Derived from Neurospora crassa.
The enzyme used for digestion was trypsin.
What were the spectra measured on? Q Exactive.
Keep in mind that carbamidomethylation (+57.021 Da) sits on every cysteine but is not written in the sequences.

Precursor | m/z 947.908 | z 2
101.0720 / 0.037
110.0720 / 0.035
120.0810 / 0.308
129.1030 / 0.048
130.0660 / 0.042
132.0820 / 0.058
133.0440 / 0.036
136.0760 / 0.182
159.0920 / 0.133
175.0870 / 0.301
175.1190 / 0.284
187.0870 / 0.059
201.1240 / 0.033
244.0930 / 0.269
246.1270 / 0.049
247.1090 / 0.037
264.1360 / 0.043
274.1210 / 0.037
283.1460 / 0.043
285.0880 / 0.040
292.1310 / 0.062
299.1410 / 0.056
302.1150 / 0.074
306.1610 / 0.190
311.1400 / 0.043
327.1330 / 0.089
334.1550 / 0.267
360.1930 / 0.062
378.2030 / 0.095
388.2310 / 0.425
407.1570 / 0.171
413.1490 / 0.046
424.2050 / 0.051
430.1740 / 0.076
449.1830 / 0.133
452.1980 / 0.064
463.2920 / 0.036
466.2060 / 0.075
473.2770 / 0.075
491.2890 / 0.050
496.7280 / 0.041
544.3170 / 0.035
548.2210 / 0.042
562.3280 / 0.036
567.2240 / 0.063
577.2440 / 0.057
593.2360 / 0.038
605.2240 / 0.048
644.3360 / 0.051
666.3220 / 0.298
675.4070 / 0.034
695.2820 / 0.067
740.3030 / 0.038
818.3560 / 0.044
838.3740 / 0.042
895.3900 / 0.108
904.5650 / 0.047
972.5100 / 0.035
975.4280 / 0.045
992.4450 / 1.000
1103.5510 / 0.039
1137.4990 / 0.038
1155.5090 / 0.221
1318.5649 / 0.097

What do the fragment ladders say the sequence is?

A neutral mass of 1893.801 Da follows from the precursor at m/z 947.908 with charge 2+.

The y series goes from the C-terminus, and its starting value is water plus a proton (19.018):
y1 175.1190: +156.1012 = R
y? 388.2310: +213.1120 = a gap (could be G + R, or N + V, in either order)
y? 666.3220: +278.0910 = a gap (could be D + Y, or F + M, or M + M(+15.99), in either order)
y? 838.3740: +172.0520 = a gap (could be D + G, in either order)
y? 895.3900: +57.0160 = G
y? 992.4450: +97.0550 = P
y? 1155.5090: +163.0640 = Y
y? 1318.5649: +163.0559 = Y
From the end of the y ladder to the whole peptide (MH+): 576.24 = a stretch of undetermined residues

b ions, from the N-terminus, starting at a proton (1.007):
b2 334.1550: +333.1477 = a gap (could be F + W, in either order)
b3 449.1830: +115.0280 = D
b4 577.2440: +128.0610 = Q
b5 740.3030: +163.0590 = Y

Together the steps give [gap 333.1477]DQYYPG[gap 172.0520][gap 278.0910][gap 213.1120]R, with each open stretch written as its mass.

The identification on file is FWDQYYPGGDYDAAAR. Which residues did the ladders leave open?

333.1477 Da is FW, whose residues add up to 333.148.
172.0520 Da is GD, whose residues add up to 172.048.
278.0910 Da is YD, whose residues add up to 278.090.
213.1120 Da is AAA, whose residues add up to 213.111.
Its calculated mass is 1893.796 Da, and the precursor gives 1893.801.

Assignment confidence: secure
Explained peaks: 101.0720 Q immonium | 120.0810 F immonium | 136.0760 Y immonium | 159.0920 W immonium | 175.1190 y1 | 244.0930 internal-DQ | 264.1360 internal-QY-CO | 274.1210 internal-WD-CO | 292.1310 internal-QY | 299.1410 internal-YY-CO | 302.1150 internal-WD | 306.1610 a2 | 327.1330 internal-YY | 334.1550 b2 | 388.2310 y4 | 407.1570 internal-DQY | 430.1740 internal-WDQ | 449.1830 b3 | 496.7280 y10^2 | 577.2440 b4 | 593.2360 internal-WDQY | 605.2240 internal-PGGDYD | 666.3220 y6 | 740.3030 b5 | 838.3740 y8 | 895.3900 y9 | 975.4280 y10-NH3 | 992.4450 y10 | 1137.4990 y11-H2O | 1155.5090 y11 | 1318.5649 y12